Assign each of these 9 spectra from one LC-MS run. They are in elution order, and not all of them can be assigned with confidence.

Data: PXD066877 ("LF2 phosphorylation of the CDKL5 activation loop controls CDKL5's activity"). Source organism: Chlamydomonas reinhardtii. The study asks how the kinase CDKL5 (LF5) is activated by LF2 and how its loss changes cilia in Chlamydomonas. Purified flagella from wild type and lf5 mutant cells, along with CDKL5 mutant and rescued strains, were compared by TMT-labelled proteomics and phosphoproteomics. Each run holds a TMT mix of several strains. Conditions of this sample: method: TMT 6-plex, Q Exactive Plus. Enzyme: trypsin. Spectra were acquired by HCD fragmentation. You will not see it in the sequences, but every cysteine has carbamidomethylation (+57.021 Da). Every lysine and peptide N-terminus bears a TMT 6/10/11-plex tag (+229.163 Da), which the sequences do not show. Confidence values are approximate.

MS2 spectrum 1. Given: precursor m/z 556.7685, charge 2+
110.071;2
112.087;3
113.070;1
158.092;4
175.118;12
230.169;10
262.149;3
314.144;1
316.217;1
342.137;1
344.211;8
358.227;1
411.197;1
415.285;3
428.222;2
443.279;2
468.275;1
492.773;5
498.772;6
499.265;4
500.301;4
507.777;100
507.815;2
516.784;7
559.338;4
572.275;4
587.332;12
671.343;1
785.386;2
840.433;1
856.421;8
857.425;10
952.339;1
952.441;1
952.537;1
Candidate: NVGSPS[Phospho]SR, probability 0.90; NVGSPSS[Phospho]R, probability 0.05
Mass error: -0.1 ppm
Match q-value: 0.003
Taxon: Chlamydomonas reinhardtii
Ions assigned (best match):
ion	m/z
y(1)	175.12
y(2)	262.15
b(1)	344.21
b(2)	443.28
b(3)	500.30
b(4)	587.33
y(1)-NH3	158.09
y(4)-H3PO4	428.22
y(6)-H3PO4	572.28
y(7)-H3PO4	671.34
b(7)-H3PO4	840.43
a(1)	316.22
a(2)	415.29
a(4)	559.34
precursor-H3PO4++	507.78
immonium R-NH3	112.09
cleaved tag	230.17

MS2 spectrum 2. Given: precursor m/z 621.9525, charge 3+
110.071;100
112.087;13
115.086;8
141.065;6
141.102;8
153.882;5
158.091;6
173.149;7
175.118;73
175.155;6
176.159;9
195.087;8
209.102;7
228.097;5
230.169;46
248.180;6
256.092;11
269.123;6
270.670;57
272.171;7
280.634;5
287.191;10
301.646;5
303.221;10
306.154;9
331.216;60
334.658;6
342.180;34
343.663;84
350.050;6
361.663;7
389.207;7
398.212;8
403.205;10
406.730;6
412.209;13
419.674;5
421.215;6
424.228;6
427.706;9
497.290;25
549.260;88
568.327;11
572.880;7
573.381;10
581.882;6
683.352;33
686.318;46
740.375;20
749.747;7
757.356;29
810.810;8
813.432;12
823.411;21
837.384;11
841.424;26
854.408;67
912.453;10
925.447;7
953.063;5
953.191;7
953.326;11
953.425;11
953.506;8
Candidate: TPS[Phospho]ADGTAPAHGSTER, probability 0.98
Mass error: -0.3 ppm
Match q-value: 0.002
Taxon: Chlamydomonas reinhardtii
Ions assigned:
ion	m/z
y(1)	175.12
y(5)	549.26
y(6)	686.32
y(6)++	343.66
y(7)	757.36
y(8)	854.41
y(8)++	427.71
y(9)	925.45
b(1)	331.22
y(1)-NH3	158.09
y(6)-H2O++	334.66
y(8)-NH3	837.38
b(3)-H3PO4	497.29
b(4)-H3PO4	568.33
b(5)-H3PO4	683.35
b(6)-H3PO4	740.38
b(7)-H3PO4	841.42
b(8)-H3PO4	912.45
a(1)	303.22
int(HG)	195.09
int(AH)	209.10
int(PAH)	306.15
immonium H	110.07
immonium R-NH3	112.09
cleaved tag	230.17

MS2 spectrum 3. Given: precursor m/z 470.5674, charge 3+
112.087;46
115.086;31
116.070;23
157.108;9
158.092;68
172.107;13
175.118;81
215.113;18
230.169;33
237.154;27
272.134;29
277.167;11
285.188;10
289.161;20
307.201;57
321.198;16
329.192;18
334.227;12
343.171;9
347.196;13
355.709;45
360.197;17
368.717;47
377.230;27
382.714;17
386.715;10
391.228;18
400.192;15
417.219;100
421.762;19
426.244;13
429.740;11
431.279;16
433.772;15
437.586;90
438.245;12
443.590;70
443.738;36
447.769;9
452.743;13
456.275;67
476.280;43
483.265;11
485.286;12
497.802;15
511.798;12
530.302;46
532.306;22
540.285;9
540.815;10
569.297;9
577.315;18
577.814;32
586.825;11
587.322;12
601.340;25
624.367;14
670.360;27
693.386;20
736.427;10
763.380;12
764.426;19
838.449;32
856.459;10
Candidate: YRPGS[Phospho]GGPPGR, probability 0.99
Mass error: -0.8 ppm
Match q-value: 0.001
Taxon: Chlamydomonas reinhardtii
Ions assigned:
ion	m/z
y(1)	175.12
y(3)	329.19
y(4)	426.24
y(5)	483.27
y(6)	540.29
y(1)-H2O	157.11
y(1)-NH3	158.09
y(2)-NH3	215.11
y(9)-H3PO4	763.38
b(2)-NH3	532.31
b(5)-H3PO4++	386.72
b(7)-H3PO4++	443.74
b(10)-H3PO4++	569.30
immonium R-NH3	112.09
cleaved tag	230.17

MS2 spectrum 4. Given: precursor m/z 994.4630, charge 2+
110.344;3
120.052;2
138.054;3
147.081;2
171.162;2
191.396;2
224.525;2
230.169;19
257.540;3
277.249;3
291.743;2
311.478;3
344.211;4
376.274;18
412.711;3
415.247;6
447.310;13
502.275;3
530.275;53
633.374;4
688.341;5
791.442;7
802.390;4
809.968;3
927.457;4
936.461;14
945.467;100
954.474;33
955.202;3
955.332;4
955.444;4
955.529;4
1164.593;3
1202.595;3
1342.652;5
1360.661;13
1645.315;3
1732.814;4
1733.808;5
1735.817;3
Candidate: GGADGTGGGGGGS[Phospho]ASGEAK, probability 0.98
Mass error: +3.3 ppm
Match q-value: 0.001
Taxon: Chlamydomonas reinhardtii
Ions assigned:
ion	m/z
y(1)	376.27
y(2)	447.31
y(4)	633.37
y(6)	791.44
b(2)	344.21
b(3)	415.25
b(4)	530.28
b(6)	688.34
b(8)	802.39
y(13)-H3PO4	1202.60
y(15)-H3PO4	1360.66
b(11)-H2O	955.44
precursor-H3PO4++	945.47
cleaved tag	230.17

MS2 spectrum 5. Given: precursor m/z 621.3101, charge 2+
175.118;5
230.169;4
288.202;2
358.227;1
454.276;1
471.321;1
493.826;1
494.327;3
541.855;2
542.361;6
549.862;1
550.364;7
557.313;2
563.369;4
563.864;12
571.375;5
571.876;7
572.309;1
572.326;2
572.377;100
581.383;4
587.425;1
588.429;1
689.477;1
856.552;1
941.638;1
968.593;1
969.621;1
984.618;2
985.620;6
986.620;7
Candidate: QLPT[Phospho]SSSGR, probability 0.30; QLPTS[Phospho]SSGR, probability 0.25; QLPTSS[Phospho]SGR, probability 0.20; QLPTSSS[Phospho]GR, probability 0.15
Taxon: Chlamydomonas reinhardtii
Ions assigned (best match):
ion	m/z
y(1)	175.12
b(1)	358.23
b(2)	471.32
b(3)-H2O	550.36
precursor-H3PO4++	572.33
cleaved tag	230.17

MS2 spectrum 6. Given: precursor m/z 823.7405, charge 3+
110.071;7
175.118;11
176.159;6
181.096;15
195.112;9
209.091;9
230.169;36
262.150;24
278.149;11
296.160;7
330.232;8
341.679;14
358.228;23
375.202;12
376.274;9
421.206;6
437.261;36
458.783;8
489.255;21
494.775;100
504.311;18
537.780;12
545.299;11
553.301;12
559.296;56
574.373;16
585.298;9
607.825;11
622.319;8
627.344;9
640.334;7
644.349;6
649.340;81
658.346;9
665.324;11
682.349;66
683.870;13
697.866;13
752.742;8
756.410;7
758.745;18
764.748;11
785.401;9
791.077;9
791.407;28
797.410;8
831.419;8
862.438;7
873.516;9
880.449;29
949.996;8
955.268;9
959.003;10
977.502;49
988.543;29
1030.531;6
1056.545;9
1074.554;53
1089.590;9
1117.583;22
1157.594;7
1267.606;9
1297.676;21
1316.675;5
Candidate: GKGGDDEPT[Phospho]PPPTPPPESR, probability 0.99
Mass error: +0.3 ppm
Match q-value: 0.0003
Taxon: Chlamydomonas reinhardtii
Ions assigned:
ion	m/z
y(1)	175.12
y(2)	262.15
y(5)	585.30
y(6)	682.35
y(6)++	341.68
y(8)	880.45
y(9)	977.50
y(9)++	489.26
y(10)	1074.55
y(10)++	537.78
b(5)	873.52
b(5)++	437.26
b(6)	988.54
b(6)++	494.78
b(7)	1117.58
b(7)++	559.30
b(8)++	607.83
y(6)-NH3	665.32
y(8)-H2O	862.44
y(10)-H2O	1056.55
y(11)-H3PO4	1157.59
b(9)-H3PO4	1297.68
b(9)-H3PO4++	649.34
b(10)-H3PO4++	697.87
a(7)	1089.59
precursor-H3PO4+++	791.08
int(PP)	195.11
int(PPT-H2O)	278.15
int(PPT)	296.16
int(PPPE)	421.21
cleaved tag	230.17

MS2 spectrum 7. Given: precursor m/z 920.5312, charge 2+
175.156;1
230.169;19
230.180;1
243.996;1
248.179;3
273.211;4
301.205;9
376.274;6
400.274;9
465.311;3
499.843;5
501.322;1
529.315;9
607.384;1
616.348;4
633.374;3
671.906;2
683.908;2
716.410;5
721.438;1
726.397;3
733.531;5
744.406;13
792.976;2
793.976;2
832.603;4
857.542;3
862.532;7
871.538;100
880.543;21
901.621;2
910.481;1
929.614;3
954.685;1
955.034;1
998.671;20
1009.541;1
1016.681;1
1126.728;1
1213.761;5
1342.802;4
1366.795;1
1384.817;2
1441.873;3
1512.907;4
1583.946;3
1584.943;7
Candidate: AVESQPS[Phospho]VKK, probability 0.99
Mass error: +0.2 ppm
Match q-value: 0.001
Taxon: Chlamydomonas reinhardtii
Ions assigned:
ion	m/z
y(1)	376.27
y(2)	733.53
y(3)	832.60
b(1)	301.21
b(2)	400.27
b(3)	529.32
b(4)	616.35
b(5)	744.41
y(4)-H3PO4	901.62
y(5)-H3PO4	998.67
y(5)-H3PO4++	499.84
y(6)-H3PO4	1126.73
y(7)-H3PO4	1213.76
y(7)-H3PO4++	607.38
y(8)-H3PO4	1342.80
y(8)-H3PO4++	671.91
y(9)-H3PO4	1441.87
y(9)-H3PO4++	721.44
b(5)-H2O	726.40
b(7)-H3PO4	910.48
b(8)-H3PO4	1009.54
b(9)-H3PO4	1366.80
b(9)-H3PO4++	683.91
a(1)	273.21
a(3)	501.32
a(5)	716.41
precursor-H3PO4++	871.54
cleaved tag	230.17

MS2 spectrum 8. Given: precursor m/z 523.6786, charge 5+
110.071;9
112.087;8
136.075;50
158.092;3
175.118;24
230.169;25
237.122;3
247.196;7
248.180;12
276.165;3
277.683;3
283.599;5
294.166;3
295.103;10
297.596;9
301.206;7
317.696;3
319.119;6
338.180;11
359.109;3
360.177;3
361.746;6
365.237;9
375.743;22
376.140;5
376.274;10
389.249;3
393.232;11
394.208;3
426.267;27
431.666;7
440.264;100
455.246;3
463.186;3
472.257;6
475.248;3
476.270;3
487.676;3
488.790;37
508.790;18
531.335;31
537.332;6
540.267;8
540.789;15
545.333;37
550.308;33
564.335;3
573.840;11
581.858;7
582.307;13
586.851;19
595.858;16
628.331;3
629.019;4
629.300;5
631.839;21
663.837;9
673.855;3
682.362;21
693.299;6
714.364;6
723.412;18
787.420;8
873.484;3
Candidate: APRPVEPLTYT[Phospho]HRPGPM[Oxidation]ITR, probability 0.95
Mass error: +4.3 ppm
Taxon: Chlamydomonas reinhardtii
Ions assigned:
ion	m/z
y(1)	175.12
y(2)	276.17
y(3)	389.25
y(7)++	394.21
y(8)++	472.26
y(9)++	540.79
b(1)	301.21
b(3)++	277.68
b(5)++	375.74
b(6)++	440.26
b(7)++	488.79
b(8)++	545.33
b(9)++	595.86
y(1)-NH3	158.09
y(7)-CH4SO	723.41
y(9)-CH4SO++	508.79
y(10)-H3PO4++	582.31
y(11)-H3PO4++	663.84
y(12)-H3PO4++	714.36
b(3)-NH3	537.33
b(4)-NH3++	317.70
b(9)-H2O++	586.85
int(HR)	294.17
immonium H	110.07
immonium R-NH3	112.09
immonium Y	136.08
cleaved tag	230.17

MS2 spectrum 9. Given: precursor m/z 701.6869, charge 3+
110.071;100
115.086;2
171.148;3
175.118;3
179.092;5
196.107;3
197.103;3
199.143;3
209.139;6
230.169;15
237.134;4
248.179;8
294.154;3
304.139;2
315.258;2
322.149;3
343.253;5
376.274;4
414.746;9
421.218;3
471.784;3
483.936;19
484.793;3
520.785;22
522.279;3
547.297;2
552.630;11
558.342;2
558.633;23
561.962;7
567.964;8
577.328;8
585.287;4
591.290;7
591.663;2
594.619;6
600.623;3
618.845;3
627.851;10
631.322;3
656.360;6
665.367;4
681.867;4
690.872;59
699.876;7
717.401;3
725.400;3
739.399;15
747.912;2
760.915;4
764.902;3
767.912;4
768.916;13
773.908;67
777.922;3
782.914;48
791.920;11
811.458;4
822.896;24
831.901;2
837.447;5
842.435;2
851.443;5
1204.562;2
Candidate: IGSAGGRPDITGS[Phospho]PSHVVS, probability 0.75; IGSAGGRPDITGSPS[Phospho]HVVS, probability 0.20
Taxon: Chlamydomonas reinhardtii
Ions assigned (best match):
ion	m/z
b(1)	343.25
b(4)	558.34
b(7)++	414.75
b(9)++	520.79
b(10)++	577.33
b(11)++	627.85
b(12)++	656.36
b(15)++	831.90
b(7)-NH3	811.46
b(11)-H2O++	618.85
b(13)-H3PO4++	690.87
b(14)-H3PO4++	739.40
b(15)-H3PO4++	782.91
b(15)-H2O++	822.90
b(16)-H3PO4++	851.44
a(1)	315.26
int(VV-CO)	171.15
int(VV)	199.14
int(HV-CO)	209.14
int(HV)	237.13
int(PSH-H2O)	304.14
int(PSH)	322.15
int(PSHV)	421.22
immonium H	110.07
cleaved tag	230.17